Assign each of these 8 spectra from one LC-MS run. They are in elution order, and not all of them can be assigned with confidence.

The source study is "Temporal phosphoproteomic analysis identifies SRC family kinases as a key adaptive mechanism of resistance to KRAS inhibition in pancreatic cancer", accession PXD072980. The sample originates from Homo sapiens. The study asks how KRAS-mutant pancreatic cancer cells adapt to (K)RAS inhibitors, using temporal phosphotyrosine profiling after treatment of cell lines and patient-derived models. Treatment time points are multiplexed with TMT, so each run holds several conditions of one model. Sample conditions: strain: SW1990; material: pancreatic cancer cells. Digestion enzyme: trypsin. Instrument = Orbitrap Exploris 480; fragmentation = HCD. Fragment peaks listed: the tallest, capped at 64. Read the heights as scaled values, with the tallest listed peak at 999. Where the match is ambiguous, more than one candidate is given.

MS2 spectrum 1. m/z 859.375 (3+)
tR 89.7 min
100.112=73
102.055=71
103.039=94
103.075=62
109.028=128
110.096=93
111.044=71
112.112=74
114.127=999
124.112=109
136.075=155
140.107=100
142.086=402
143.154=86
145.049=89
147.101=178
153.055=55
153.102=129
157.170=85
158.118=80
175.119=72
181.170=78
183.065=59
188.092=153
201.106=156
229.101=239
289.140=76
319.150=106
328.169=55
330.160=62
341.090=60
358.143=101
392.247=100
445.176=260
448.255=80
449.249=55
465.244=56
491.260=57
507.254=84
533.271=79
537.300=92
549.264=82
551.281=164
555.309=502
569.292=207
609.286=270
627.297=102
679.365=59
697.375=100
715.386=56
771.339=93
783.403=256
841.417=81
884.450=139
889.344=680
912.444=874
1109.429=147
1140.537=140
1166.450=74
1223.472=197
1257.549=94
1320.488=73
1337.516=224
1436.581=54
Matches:
* (tmtpro)-SYPMEPMVNGGGYPY(ph)ESASR, probability 99%
Bonds covered: 12 of 19
From protein: Tensin-1 (TNS1, Q9HBL0)
Protein positions: 672-691
Measured neutral mass: 2575.103 Da
Interpreted peaks: [(175.119, "y1"), (549.264, "y5"), (889.344, "y7"), (445.176, "y7++"), (1109.429, "y9"), (1166.450, "y10"), (1223.472, "y11"), (1337.516, "y12"), (1436.581, "y13"), (392.247, "b1"), (555.309, "b2"), (783.403, "b4"), (912.444, "b5"), (1140.537, "b7"), (1320.488, "y12-NH3"), (537.300, "b2-H2O"), (884.450, "a5"), (201.106, "PM-CO internal"), (229.101, "PM internal"), (328.169, "PMV internal"), (341.090, "PY(ph) internal"), (358.143, "PME internal"), (102.055, "immonium E"), (136.075, "immonium Y")]

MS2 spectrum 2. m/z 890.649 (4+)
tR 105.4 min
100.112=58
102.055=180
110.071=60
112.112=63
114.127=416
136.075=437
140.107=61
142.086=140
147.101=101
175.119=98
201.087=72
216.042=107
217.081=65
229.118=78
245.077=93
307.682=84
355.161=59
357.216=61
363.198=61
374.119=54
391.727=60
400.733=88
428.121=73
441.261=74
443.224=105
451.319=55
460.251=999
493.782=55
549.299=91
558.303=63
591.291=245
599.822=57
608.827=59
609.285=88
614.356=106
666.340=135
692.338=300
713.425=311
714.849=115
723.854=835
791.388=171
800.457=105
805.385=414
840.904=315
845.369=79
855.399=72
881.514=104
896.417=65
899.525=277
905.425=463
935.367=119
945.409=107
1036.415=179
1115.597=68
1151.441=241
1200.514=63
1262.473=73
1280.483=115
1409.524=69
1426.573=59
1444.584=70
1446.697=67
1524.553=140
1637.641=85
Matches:
* (tmtpro)-THAVSVSETDDYAEIIDEEDTY(ph)TMPSTR, probability 99%
Bonds covered: 24 of 27
From protein: Focal adhesion kinase 1 (PTK2, Q05397)
Protein positions: 386-413
Measured neutral mass: 3558.567 Da
Interpreted peaks: [(175.119, "y1"), (363.198, "y3"), (460.251, "y4"), (591.291, "y5"), (692.338, "y6"), (935.367, "y7"), (1036.415, "y8"), (1151.441, "y9"), (1280.483, "y10"), (1409.524, "y11"), (1524.553, "y12"), (1637.641, "y13"), (614.356, "b3"), (307.682, "b3++"), (713.425, "b4"), (357.216, "b4++"), (800.457, "b5"), (400.733, "b5++"), (899.525, "b6"), (493.782, "b7++"), (1115.597, "b8"), (558.303, "b8++"), (608.827, "b9++"), (666.340, "b10++"), (1446.697, "b11"), (723.854, "b11++"), (805.385, "b12++"), (840.904, "b13++"), (905.425, "b14++"), (443.224, "y4-NH3"), (1262.473, "y10-H2O"), (391.727, "b5-H2O++"), (881.514, "b6-H2O"), (441.261, "b6-H2O++"), (549.299, "b8-H2O++"), (599.822, "b9-H2O++"), (714.849, "b11-H2O++"), (896.417, "b14-H2O++"), (201.087, "AE internal"), (217.081, "SE internal"), (229.118, "ID internal"), (245.077, "DE internal"), (374.119, "DEE internal"), (102.055, "immonium E"), (110.071, "immonium H"), (136.075, "immonium Y"), (216.042, "immonium Y(ph)")]

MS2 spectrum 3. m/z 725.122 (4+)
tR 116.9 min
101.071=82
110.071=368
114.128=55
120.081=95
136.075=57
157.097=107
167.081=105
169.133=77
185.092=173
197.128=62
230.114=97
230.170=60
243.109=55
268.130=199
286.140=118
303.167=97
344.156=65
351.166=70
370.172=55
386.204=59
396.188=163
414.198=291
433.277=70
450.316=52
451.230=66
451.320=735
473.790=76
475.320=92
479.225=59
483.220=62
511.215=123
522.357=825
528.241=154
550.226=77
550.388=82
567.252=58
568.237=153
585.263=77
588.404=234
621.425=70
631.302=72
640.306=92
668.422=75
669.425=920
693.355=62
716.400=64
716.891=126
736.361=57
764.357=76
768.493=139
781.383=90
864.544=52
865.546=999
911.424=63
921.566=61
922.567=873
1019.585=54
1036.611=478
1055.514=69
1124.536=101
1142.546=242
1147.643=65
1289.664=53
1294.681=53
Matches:
* (tmtpro)-GLLPSQY(ph)GQEVYDTPPM(ox)AVK(tmtpro), probability 65%
* (tmtpro)-GLLPSQYGQEVY(ph)DTPPM(ox)AVK(tmtpro), probability 20%
These differ only in where the modification sits.
From protein: Breast cancer anti-estrogen resistance protein 1 (BCAR1, P56945)
Protein positions: 256-275
Measured neutral mass: 2896.459 Da
Interpreted peaks (first sequence): [(451.320, "y1"), (550.388, "y2"), (621.425, "y3"), (475.320, "b2"), (588.404, "b3"), (101.071, "immonium Q"), (136.075, "immonium Y")]

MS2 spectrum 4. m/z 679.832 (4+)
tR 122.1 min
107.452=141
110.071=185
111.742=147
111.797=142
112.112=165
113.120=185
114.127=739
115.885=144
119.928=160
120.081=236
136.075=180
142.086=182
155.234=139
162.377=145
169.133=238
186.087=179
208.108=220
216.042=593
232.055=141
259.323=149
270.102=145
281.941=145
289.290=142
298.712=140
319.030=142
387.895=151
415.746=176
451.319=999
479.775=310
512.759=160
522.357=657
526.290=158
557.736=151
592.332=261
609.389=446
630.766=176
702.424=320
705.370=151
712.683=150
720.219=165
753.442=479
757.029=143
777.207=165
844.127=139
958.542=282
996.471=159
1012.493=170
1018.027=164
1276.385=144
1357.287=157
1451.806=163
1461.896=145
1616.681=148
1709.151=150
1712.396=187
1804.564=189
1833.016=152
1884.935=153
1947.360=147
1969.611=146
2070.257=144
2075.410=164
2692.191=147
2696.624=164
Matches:
* (tmtpro)-FIHQQPQSSS(ph)PVY(ph)GSSAK(tmtpro), probability 70%
* (tmtpro)-FIHQQPQSS(ph)SPVY(ph)GSSAK(tmtpro), probability 15%
* (tmtpro)-FIHQQPQS(ph)SSPVY(ph)GSSAK(tmtpro), probability 10%
These differ only in where the modification sits.
From protein: Paxillin (PXN, P49023)
Protein positions: 76-93
Measured neutral mass: 2715.299 Da
Interpreted peaks (first sequence): [(451.319, "y1"), (522.357, "y2"), (609.389, "y3"), (753.442, "y5"), (996.471, "y6"), (702.424, "b3"), (415.746, "b4++"), (958.542, "b5"), (479.775, "b5++"), (592.332, "b7++"), (110.071, "immonium H"), (120.081, "immonium F"), (136.075, "immonium Y"), (216.042, "immonium Y(ph)")]

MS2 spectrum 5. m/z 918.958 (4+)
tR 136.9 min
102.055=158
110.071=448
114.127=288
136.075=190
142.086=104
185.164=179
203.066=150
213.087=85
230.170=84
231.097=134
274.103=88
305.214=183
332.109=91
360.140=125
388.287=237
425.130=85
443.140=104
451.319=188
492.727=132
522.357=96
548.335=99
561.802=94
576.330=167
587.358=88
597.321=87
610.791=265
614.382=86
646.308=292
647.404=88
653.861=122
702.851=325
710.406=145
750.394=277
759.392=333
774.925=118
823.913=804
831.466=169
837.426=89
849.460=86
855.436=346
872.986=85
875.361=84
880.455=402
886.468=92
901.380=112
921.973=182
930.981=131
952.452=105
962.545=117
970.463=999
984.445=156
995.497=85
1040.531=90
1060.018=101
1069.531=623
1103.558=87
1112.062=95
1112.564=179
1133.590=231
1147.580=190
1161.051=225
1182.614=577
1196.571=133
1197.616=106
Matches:
* (tmtpro)-RGSS(ph)PDVHALLEITEESDAVLVDK(tmtpro)SDSD, probability 70%
* (tmtpro)-RGS(ph)SPDVHALLEITEESDAVLVDK(tmtpro)SDSD, probability 25%
These differ only in where the modification sits.
From protein: Caveolae-associated protein 1 (CAVIN1, Q6NZI2)
Protein positions: 363-390
Measured neutral mass: 3671.803 Da
Interpreted peaks (first sequence): [(855.436, "y5"), (970.463, "y6"), (1069.531, "y7"), (1182.614, "y8"), (984.445, "b6"), (492.727, "b6++"), (610.791, "b8++"), (646.308, "b9++"), (702.851, "b10++"), (759.392, "b11++"), (823.913, "b12++"), (880.455, "b13++"), (930.981, "b14++"), (995.497, "b15++"), (1060.018, "b16++"), (1161.051, "b18++"), (1196.571, "b19++"), (203.066, "y2-H2O"), (837.426, "y5-H2O"), (952.452, "y6-H2O"), (587.358, "b3-H2O"), (886.468, "b6-H3PO4"), (561.802, "b8-H3PO4++"), (597.321, "b9-H3PO4++"), (653.861, "b10-H3PO4++"), (710.406, "b11-H3PO4++"), (750.394, "b11-H2O++"), (774.925, "b12-H3PO4++"), (831.466, "b13-H3PO4++"), (921.973, "b14-H2O++"), (1112.062, "b18-H3PO4++"), (1147.580, "b19-H3PO4++"), (213.087, "PD internal"), (231.097, "TE internal"), (274.103, "SDA internal"), (332.109, "ESD internal"), (360.140, "TEE internal"), (548.335, "DK(tmtpro) internal"), (647.404, "VDK(tmtpro) internal"), (102.055, "immonium E"), (110.071, "immonium H"), (305.214, "whole tag"), (1112.564, "b18-H3PO4++ isotope")]

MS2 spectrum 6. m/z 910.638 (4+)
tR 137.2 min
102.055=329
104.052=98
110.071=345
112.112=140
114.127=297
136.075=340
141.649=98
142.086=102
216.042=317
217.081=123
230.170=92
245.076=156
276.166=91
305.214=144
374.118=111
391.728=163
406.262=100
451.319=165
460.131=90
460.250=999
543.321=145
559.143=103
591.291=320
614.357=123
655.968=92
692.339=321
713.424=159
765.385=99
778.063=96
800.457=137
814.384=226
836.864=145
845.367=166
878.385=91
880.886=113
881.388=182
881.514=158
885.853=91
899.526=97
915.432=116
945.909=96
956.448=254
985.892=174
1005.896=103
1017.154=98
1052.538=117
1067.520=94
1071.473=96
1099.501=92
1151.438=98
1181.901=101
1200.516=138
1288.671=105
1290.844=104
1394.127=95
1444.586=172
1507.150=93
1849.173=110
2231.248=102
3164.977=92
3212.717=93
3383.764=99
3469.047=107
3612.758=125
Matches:
* (tmtpro)-THAVSVS(ph)ETDDY(ph)AEIIDEEDTYTMPSTR, probability 45%
* (tmtpro)-THAVSVSET(ph)DDY(ph)AEIIDEEDTYTMPSTR, probability 45%
* (tmtpro)-THAVSVS(ph)ET(ph)DDYAEIIDEEDTYTMPSTR, probability 5%
These differ only in where the modification sits.
From protein: Focal adhesion kinase 1 (PTK2, Q05397)
Protein positions: 386-413
Measured neutral mass: 3638.523 Da
Interpreted peaks (first sequence): [(276.166, "y2"), (460.250, "y4"), (591.291, "y5"), (692.339, "y6"), (956.448, "y8"), (1071.473, "y9"), (1200.516, "y10"), (1444.586, "y12"), (406.262, "b1"), (543.321, "b2"), (614.357, "b3"), (713.424, "b4"), (800.457, "b5"), (899.526, "b6"), (391.728, "b5-H2O++"), (881.514, "b6-H2O"), (217.081, "TD internal"), (245.076, "DE internal"), (374.118, "DEE internal"), (559.143, "DY(ph)AE internal"), (102.055, "immonium E"), (104.052, "immonium M"), (110.071, "immonium H"), (136.075, "immonium Y"), (216.042, "immonium Y(ph)"), (305.214, "whole tag")]

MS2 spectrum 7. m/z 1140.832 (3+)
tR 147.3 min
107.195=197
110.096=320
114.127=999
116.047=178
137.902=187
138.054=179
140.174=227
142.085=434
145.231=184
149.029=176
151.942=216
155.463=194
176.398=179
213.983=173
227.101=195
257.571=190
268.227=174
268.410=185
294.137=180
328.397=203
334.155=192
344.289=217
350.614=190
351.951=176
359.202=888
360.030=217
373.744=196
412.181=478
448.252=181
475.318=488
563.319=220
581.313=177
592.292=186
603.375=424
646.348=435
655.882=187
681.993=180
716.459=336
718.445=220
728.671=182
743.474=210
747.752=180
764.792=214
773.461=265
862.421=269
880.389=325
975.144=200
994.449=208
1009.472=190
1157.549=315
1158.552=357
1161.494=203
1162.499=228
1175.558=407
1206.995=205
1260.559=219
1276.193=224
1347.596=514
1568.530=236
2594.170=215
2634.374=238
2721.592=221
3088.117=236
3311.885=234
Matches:
* (tmtpro)-GIQLY(ph)DTPYEPEGQSVDS(ph)DSESTVSPR, probability 90%
Bonds covered: 7 of 26
From protein: SH2 domain-containing adapter protein B (SHB, Q15464)
Protein positions: 293-319
Measured neutral mass: 3419.474 Da
Interpreted peaks: [(359.202, "y3"), (646.348, "y6"), (862.421, "y8"), (475.318, "b2"), (603.375, "b3"), (716.459, "b4"), (1175.558, "b7"), (1161.494, "y11-H3PO4"), (1260.559, "y12-H3PO4"), (1347.596, "y13-H3PO4"), (1157.549, "b7-H2O"), (412.181, "PEGQ internal"), (1158.552, "b7-H2O isotope"), (1162.499, "y11-H3PO4 isotope")]

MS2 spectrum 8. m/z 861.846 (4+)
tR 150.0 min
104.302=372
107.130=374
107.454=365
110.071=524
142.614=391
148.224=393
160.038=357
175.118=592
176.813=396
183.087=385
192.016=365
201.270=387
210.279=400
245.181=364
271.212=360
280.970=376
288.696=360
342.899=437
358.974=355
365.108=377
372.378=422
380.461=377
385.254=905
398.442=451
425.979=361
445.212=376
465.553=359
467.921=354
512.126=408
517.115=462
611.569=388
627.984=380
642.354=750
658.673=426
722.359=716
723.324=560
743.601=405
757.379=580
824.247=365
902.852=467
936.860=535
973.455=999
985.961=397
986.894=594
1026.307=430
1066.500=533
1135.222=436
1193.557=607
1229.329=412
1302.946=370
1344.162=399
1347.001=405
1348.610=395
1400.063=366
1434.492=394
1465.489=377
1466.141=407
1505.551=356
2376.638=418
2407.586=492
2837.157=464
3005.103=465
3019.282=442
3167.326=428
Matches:
* (tmtpro)-SQSDLDDQHDY(ph)DS(ph)VASDEDTDQEPLR, probability 70%
* (tmtpro)-SQSDLDDQHDY(ph)DSVAS(ph)DEDTDQEPLR, probability 15%
These differ only in where the modification sits.
From protein: ARF GTPase-activating protein GIT1 (GIT1, Q9Y2X7)
Protein positions: 373-398
Measured neutral mass: 3443.355 Da
Interpreted peaks (first sequence): [(175.118, "y1"), (385.254, "y3"), (642.354, "y5"), (757.379, "y6"), (973.455, "y8"), (722.359, "b4"), (1193.557, "b8"), (723.324, "b10++"), (936.860, "b13-H3PO4++"), (110.071, "immonium H")]